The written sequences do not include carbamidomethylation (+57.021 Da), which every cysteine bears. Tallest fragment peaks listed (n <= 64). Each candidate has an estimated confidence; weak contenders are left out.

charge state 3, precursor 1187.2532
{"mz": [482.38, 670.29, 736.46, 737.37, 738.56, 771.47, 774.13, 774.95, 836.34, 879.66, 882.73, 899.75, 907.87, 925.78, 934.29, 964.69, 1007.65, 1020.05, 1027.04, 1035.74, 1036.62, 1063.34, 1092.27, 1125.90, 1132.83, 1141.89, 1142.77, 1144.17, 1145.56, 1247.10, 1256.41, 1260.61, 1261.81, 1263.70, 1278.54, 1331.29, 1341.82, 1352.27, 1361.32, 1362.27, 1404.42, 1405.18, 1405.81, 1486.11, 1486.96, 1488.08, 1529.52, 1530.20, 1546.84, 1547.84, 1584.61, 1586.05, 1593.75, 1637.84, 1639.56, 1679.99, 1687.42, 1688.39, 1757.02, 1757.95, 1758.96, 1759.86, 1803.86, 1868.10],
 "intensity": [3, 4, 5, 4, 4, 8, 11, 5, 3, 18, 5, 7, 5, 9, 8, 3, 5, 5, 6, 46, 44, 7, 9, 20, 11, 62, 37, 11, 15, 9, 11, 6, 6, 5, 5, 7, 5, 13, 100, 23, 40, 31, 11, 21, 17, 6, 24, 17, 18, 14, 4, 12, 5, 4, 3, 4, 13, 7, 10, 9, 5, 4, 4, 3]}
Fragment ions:
482.38 → y4
670.29 → y6
736.46 → b7-17
771.47 → y7
774.13 → y13^2+
899.75 → y8
907.87 → y24^3+
934.29 → y16-18^2+
1020.05 → y27^3+
1035.74 → y18^2+
1132.83 → y20-18^2+ or y10-17
1141.89 → y20^2+
1247.10 → y22-18^2+ or y22-17^2+
1260.61 → b12-18
1261.81 → b12-17
1263.70 → y11
1278.54 → b12
1331.29 → b24^2+
1404.42 → y25^2+
1486.11 → y26^2+
1529.52 → y27^2+
1546.84 → y13
1584.61 → y28-18^2+
1593.75 → y28^2+
1687.42 → y30^2+
1757.02 → y15
1757.95 → y15 M+1
1803.86 → b17
1868.10 → y16-17
Best candidate: SVTSQSYSPLEVPDGKQPLPWNLHQTTSSYGR (confidence 99%)
Mods: none | Chemical formula: C157H239N43O52 | Theoretical neutral mass: 3558.7379 Da | Matched intensity: 42% | Bonds covered: 15 of 31 | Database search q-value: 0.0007 | From protein: Stabilizer of axonemal microtubules 4 (Saxo4, Q148A4) | Location: 85-116 | Organism: Mus musculus | Measured neutral mass: 3558.738 Da

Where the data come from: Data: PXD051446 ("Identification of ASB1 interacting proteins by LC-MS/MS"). The biological source of the sample is Mus musculus. Anti-ASB1 immunoprecipitation from testis lysate with protein A/G beads, SDS-PAGE, in-gel reduction, alkylation and tryptic digestion, StageTip desalting; LTQ Orbitrap Velos, CID with ion trap MS/MS, label-free quantification. Sample conditions: material: testis; treatment: anti-ASB1 immunoprecipitation; extract: immunoprecipitate, in-gel tryptic digest. The proteins underwent trypsin digestion. Mass spectrometer: LTQ Orbitrap Velos. Fragment tolerance: 0.5 m/z.